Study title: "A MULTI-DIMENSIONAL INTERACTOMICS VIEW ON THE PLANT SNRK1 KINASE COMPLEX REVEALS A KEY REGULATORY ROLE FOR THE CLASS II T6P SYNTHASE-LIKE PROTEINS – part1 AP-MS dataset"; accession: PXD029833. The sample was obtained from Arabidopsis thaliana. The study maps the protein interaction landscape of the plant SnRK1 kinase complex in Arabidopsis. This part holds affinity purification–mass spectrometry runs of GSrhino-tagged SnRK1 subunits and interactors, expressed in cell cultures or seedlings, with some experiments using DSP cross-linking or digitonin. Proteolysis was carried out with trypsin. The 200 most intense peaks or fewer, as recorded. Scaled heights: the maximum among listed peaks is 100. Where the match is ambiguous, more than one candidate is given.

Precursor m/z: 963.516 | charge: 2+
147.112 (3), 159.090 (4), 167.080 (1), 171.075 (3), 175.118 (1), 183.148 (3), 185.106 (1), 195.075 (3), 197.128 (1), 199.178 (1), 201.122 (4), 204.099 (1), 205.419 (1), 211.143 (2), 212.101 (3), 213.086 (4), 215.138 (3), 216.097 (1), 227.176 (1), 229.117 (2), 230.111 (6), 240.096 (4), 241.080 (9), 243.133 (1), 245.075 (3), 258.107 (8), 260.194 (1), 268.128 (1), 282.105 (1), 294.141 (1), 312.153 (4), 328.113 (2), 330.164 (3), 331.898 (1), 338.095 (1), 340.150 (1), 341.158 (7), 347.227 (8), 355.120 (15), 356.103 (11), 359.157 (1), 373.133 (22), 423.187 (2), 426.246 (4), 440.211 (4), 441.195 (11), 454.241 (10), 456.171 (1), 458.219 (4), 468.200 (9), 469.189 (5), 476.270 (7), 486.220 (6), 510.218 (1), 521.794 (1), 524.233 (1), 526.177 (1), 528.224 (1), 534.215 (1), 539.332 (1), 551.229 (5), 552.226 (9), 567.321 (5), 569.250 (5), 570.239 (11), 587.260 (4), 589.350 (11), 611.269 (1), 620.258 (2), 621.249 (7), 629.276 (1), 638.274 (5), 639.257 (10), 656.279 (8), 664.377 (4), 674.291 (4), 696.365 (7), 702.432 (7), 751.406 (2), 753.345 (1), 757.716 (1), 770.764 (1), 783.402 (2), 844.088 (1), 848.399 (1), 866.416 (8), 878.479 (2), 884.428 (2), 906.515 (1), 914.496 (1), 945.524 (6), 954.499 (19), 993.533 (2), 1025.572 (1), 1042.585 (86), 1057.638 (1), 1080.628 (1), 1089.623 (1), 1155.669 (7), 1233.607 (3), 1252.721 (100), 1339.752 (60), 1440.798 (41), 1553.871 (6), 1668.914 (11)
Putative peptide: QEDLTSPLPGWIIESLK (confident, 99%)
Chemical formula: C88H140N20O28 | Share of listed intensity explained: 83% | Bond coverage: 14 of 16 | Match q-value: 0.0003 | Protein: F17A17.37 protein (ATHA2-1, Q9SFB1) | Position in protein: 221-237 | Taxon: Arabidopsis thaliana
Peak identities:
147.112,y1
260.194,y2
347.227,y3
476.270,y4
589.350,y5
702.432,y6
945.524,y8
1042.585,y9
521.794,y9^2+
1155.669,y10
1252.721,y11
1339.752,y12
1440.798,y13
1553.871,y14
1668.914,y15
258.107,b2
373.133,b3
486.220,b4
587.260,b5
674.291,b6
884.428,b8
240.096,b2-H2O
241.080,b2-NH3
355.120,b3-H2O
356.103,b3-NH3
468.200,b4-H2O
469.189,b4-NH3
569.250,b5-H2O
570.239,b5-NH3
656.279,b6-H2O
866.416,b8-H2O
230.111,a2
458.219,a4
954.499,precursor-H2O^2+
183.148,int(PL-CO)
197.128,int(LT-H2O)
201.122,int(SL)
211.143,int(PL)
215.138,int(LT)
229.117,int(DL)
243.133,int(IE)
245.075,int(ED)
312.153,int(DLT-H2O)
330.164,int(DLT)
341.158,int(PGW)
454.241,int(LPGW)
567.321,int(PGWII)
664.377,int(PLPGWI)
696.365,int(PGWIIE)
159.090,imm(W)